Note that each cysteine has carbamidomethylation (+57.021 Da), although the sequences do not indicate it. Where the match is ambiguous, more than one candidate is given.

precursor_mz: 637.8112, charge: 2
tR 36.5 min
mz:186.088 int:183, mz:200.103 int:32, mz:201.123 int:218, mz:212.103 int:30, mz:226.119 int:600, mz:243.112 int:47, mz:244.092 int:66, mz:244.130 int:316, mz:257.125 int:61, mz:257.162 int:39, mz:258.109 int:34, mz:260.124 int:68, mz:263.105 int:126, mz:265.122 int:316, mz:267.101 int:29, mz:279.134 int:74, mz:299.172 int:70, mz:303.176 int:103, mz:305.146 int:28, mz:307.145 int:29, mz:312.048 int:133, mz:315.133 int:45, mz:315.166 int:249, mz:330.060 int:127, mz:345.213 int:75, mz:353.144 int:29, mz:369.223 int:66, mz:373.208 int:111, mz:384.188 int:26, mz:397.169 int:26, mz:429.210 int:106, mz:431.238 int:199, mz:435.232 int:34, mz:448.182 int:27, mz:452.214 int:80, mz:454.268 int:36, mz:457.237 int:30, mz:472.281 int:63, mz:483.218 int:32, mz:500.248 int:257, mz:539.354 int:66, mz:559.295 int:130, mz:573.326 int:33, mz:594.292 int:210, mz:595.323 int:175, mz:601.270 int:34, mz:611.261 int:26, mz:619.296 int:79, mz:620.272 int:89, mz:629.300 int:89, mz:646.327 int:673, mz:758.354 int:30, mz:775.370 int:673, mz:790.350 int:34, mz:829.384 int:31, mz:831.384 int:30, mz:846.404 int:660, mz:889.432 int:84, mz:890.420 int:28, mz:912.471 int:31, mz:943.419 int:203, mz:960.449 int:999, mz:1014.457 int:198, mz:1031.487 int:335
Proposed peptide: [Carbamyl]-SLANAESQQQR [99%]
PTMs: carbamylation on the N-terminus
Formula: C49H83N19O21
Theoretical neutral mass: 1273.6011 Da
Protein: GPN-loop GTPase 1 (GPN1, Q9HCN4)
Residues: 279-289
Neutral mass: 1273.608 Da
Labelled peaks:
mz,ion
186.088,internal AN
226.119,b2-18
244.130,b2
257.125,internal QQ
299.172,internal LAN
303.176,y2
315.166,b3
429.210,b4
431.238,y3
483.218,b5-17
500.248,b5
559.295,y4
646.327,y5
775.370,y6
829.384,y7-17
846.404,y7
943.419,y8-17
960.449,y8
1014.457,y9-17
1031.487,y9

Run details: In terms of species, the sample is from Homo sapiens. The digest was prepared with trypsin. For these spectra the fragmentation method was HCD.